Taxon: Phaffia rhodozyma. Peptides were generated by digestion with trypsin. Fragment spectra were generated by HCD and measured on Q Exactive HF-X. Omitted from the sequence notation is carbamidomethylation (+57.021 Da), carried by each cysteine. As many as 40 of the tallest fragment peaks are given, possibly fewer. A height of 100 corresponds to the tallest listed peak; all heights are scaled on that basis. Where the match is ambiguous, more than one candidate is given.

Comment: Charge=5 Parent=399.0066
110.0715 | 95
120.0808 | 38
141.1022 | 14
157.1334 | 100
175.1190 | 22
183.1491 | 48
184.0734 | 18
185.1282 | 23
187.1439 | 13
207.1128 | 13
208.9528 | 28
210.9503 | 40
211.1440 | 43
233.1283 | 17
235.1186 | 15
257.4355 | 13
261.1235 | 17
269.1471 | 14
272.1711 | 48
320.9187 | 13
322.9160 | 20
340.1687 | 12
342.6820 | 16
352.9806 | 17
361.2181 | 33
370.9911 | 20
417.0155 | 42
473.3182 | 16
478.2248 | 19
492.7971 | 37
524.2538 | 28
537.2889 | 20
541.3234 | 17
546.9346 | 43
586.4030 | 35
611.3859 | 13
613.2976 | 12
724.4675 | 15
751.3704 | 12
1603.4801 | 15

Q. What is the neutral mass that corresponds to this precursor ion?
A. 1989.997 Da, i.e. (m/z − 1.00728) × 5.

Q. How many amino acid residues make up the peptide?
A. Peptide length = 17 residues.

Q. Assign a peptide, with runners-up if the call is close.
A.
1. AIAPHGFLHSFEFHQPR, probability 99%

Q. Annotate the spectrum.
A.
y1 175.1190
y2 272.1711
y4 537.2889
y4^2 269.1471
y5^2 342.6820
y8^2 524.2538
y12^2 751.3704
y13^3 546.9346
b2 185.1282
a2 157.1334
internal PH 235.1186
Imm-H 110.0715
Imm-F 120.0808

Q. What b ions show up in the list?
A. b2.